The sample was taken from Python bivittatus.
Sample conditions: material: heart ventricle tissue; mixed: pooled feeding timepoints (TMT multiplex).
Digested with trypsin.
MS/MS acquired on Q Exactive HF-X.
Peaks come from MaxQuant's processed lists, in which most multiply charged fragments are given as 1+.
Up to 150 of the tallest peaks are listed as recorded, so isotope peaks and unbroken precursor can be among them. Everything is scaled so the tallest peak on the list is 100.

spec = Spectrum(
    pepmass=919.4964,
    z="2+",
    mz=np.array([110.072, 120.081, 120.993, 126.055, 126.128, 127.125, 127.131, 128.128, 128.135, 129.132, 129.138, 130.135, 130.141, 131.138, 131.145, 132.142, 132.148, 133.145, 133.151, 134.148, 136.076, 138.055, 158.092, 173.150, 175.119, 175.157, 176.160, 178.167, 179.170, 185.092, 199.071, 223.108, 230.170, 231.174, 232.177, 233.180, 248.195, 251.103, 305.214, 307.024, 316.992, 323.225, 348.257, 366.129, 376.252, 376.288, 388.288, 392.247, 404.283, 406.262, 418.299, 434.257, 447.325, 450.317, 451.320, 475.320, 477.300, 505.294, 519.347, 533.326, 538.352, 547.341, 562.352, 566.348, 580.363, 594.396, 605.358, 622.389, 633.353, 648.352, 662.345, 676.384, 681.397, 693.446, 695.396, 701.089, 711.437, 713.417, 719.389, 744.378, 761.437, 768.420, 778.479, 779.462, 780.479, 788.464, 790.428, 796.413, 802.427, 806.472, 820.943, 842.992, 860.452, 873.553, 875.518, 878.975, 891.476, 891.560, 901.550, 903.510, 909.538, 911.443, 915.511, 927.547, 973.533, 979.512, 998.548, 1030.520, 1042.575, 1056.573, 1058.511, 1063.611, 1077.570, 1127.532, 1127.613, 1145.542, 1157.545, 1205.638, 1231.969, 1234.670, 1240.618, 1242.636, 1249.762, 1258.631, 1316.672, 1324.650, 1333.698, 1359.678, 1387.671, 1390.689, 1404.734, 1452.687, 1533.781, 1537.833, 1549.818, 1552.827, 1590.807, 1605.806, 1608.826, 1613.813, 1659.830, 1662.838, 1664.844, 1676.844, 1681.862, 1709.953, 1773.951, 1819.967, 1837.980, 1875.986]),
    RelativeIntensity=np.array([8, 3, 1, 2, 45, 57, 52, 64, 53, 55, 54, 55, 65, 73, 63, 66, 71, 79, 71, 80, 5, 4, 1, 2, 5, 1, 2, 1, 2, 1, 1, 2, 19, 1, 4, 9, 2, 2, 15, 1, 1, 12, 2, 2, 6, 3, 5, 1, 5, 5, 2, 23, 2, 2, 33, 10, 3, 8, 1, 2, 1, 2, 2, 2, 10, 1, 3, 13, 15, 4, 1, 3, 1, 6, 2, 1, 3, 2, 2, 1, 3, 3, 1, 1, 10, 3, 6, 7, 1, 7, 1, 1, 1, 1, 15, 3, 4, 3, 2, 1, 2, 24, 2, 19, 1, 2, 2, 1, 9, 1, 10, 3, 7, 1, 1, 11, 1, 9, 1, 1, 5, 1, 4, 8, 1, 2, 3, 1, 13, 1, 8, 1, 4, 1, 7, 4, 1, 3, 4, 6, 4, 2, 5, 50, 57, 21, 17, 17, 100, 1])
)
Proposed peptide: (tmtpro)-EAQYDFSLEK(tmtpro)
Posterior probability: 0.99
Formula: C71[13C]14H130N14[15N]4O26
Calculated monoisotopic mass: 1836.9755 Da
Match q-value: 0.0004
Organism: Python bivittatus
Observed mass: 1836.978 Da
Residues whose order the peaks leave open: none
Interpreted peaks: 451.32 -> y1, 580.36 -> y2, 693.45 -> y3, 780.48 -> y4, 927.55 -> y5, 1042.58 -> y6, 1205.64 -> y7, 1333.70 -> y8, 1404.73 -> y9, 434.26 -> b1, 505.29 -> b2, 633.35 -> b3, 796.41 -> b4, 911.44 -> b5, 1058.51 -> b6, 1145.54 -> b7, 1258.63 -> b8, 1387.67 -> b9, 562.35 -> y2-H2O, 909.54 -> y5-H2O, 1316.67 -> y8-NH3, 1127.53 -> b7-H2O, 1240.62 -> b8-H2O, 406.26 -> a1, 477.30 -> a2, 605.36 -> a3, 768.42 -> a4, 1030.52 -> a6, 1359.68 -> a9, 1837.98 -> precursor, 120.08 -> F immonium, 136.08 -> Y immonium, 305.21 -> intact tag, 126.13 -> tag reporter, 127.13 -> tag reporter, 127.13 -> tag reporter, 128.13 -> tag reporter, 128.14 -> tag reporter, 129.13 -> tag reporter, 129.14 -> tag reporter, 130.14 -> tag reporter, 130.14 -> tag reporter, 131.14 -> tag reporter, 131.15 -> tag reporter, 132.14 -> tag reporter, 132.15 -> tag reporter, 133.15 -> tag reporter, 133.15 -> tag reporter, 134.15 -> tag reporter